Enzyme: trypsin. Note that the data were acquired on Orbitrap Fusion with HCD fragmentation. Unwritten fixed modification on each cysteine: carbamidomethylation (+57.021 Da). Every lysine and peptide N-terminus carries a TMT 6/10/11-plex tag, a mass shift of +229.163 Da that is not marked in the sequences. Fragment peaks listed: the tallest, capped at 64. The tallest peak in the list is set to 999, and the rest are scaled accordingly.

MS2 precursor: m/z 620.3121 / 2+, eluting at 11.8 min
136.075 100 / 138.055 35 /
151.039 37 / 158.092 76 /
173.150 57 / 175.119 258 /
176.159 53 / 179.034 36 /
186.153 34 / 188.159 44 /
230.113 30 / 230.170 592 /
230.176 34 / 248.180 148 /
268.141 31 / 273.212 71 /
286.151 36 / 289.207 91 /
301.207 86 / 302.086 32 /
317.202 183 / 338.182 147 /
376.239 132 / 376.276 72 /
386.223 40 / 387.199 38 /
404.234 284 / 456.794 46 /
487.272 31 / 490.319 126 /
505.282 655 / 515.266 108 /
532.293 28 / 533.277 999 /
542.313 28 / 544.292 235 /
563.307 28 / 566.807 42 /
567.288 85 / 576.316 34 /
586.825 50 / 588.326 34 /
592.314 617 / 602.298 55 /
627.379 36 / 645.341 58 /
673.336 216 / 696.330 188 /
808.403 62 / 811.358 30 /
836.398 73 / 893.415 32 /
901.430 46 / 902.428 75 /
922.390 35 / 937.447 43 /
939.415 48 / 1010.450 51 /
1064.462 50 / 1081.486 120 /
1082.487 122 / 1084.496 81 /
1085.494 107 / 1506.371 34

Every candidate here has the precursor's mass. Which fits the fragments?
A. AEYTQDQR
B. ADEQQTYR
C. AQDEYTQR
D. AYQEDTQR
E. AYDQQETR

Candidate C. Ion matches (b and y): 4 for A, 7 for B, 10 for C, 5 for D and 4 for E.

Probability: 99%
What each peak is: 136.075 [immonium Y] | 158.092 [y1-NH3] | 175.119 [y1] | 230.170 [whole tag] | 273.212 [a1] | 286.151 [y2-NH3] | 301.207 [b1] | 387.199 [y3-NH3] | 544.292 [b3] | 567.288 [y4] | 645.341 [a4] | 673.336 [b4] | 696.330 [y5] | 808.403 [a5] | 811.358 [y6] | 836.398 [b5] | 922.390 [y7-NH3] | 937.447 [b6] | 939.415 [y7]